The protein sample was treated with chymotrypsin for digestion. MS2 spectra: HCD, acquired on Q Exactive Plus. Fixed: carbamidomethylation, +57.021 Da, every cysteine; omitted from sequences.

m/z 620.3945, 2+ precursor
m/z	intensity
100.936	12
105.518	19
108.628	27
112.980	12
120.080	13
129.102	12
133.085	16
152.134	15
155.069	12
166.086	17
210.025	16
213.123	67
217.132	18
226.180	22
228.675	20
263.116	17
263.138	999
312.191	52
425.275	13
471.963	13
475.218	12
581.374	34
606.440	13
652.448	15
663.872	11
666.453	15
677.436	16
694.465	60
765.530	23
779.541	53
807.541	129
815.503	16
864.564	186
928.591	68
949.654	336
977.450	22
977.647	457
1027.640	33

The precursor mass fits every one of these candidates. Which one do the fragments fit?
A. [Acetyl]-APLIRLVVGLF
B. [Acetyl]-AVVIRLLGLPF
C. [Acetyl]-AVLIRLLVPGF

Option B: [Acetyl]-AVVIRLLGLPF. b and y ions with a match: 1 for A, 12 for B and 2 for C.

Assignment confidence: 0.99
Annotation:
* 120.080 = immonium F
* 166.086 = y1
* 213.123 = b2
* 263.138 = y2
* 312.191 = b3
* 425.275 = b4
* 581.374 = b5
* 677.436 = b6-NH3
* 694.465 = b6
* 807.541 = b7
* 815.503 = y7
* 864.564 = b8
* 928.591 = y8
* 949.654 = a9
* 977.647 = b9